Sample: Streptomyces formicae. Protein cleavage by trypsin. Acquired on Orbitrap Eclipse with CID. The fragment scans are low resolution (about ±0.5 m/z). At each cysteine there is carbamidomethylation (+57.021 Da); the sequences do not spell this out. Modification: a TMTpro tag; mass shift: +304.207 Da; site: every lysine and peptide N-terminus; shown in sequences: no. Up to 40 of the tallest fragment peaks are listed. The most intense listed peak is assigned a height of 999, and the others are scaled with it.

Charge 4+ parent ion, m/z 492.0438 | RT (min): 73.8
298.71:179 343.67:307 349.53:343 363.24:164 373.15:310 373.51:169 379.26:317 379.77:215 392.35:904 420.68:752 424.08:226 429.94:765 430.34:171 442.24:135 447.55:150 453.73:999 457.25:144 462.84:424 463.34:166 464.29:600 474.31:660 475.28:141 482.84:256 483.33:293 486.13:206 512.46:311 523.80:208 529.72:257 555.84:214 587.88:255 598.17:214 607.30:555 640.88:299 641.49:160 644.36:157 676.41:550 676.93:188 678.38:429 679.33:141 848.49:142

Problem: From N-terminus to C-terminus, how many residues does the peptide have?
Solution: Residue count: 13.

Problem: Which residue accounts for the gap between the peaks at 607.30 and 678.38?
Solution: They sit 71.08 apart, and that matches alanine (A) (residue mass 71.04).

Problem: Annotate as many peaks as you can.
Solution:
379.26,y3 +FGR
607.30,y5 +DL
678.38,y6 +A
848.49,y8 +GL
587.88,b6++
392.35,b6+++
644.36,b7++ +L
453.73,b8+++ +A
474.31,y4-H2O
475.28,y4-H2O M+1
679.33,y6 M+1

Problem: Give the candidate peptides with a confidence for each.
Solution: KHTAAGLADLFGR, probability 0.99

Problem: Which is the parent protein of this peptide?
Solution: O-methyltransferase (KY5_6672c, A0A291QIR9), residues 307 to 319.

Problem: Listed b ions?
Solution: b6, b7 and b8.

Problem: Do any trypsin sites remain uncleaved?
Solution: Total missed: 1 (after K1).

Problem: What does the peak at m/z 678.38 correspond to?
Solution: The signal at m/z 678.38 is annotated y6: the last 6 residues (ADLFGR), charge 1+.